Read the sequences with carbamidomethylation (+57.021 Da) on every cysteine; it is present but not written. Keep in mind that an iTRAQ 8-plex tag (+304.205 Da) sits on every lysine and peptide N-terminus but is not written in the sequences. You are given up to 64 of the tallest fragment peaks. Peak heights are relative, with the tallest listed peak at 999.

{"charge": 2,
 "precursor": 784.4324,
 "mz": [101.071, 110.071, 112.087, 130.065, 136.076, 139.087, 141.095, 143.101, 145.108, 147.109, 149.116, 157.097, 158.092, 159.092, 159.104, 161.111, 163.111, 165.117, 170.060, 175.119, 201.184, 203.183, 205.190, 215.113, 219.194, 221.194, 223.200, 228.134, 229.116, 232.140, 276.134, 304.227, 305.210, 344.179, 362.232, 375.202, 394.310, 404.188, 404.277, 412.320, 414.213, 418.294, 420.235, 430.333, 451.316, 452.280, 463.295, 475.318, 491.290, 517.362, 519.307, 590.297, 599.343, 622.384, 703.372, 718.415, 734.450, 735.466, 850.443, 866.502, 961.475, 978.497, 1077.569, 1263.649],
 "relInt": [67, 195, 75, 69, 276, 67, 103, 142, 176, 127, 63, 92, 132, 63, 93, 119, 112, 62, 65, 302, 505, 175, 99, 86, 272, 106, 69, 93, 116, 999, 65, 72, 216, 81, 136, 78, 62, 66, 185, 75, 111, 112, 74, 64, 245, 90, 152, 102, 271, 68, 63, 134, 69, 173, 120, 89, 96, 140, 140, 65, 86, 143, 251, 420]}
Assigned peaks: 175.119 y1, 232.140 y2, 404.188 y4, 590.297 y6, 703.372 y7, 850.443 y8, 978.497 y9, 1077.569 y10, 491.290 b1, 718.415 b3, 158.092 y1-NH3, 215.113 y2-NH3, 961.475 y9-NH3, 463.295 a1, 375.202 internal VQF, 101.071 Q immonium, 112.087 R-NH3 immonium, 159.092 W immonium, 305.210 tag ion
Best hit: WVQFLSVGDGR
Confidence: high
Modified residues: only the fixed ones
Elemental formula: C65[13C]7H110N19[15N]O19
Monoisotopic mass: 1566.8461 Da
Matched intensity: 38%
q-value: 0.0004
Source protein: protein xylosyltransferase (PHATRDRAFT_43615, B7FSV5)
Location: 650-660
Organism: Phaeodactylum tricornutum
Residues the ladder does not order: S6-V7, G8-D9

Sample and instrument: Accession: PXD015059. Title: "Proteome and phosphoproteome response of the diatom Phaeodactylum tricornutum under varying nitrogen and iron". Species sampled: Phaeodactylum tricornutum. Sample conditions: material: cells. Enzyme used for proteolysis: trypsin. The instrument in this experiment was LTQ Orbitrap Velos.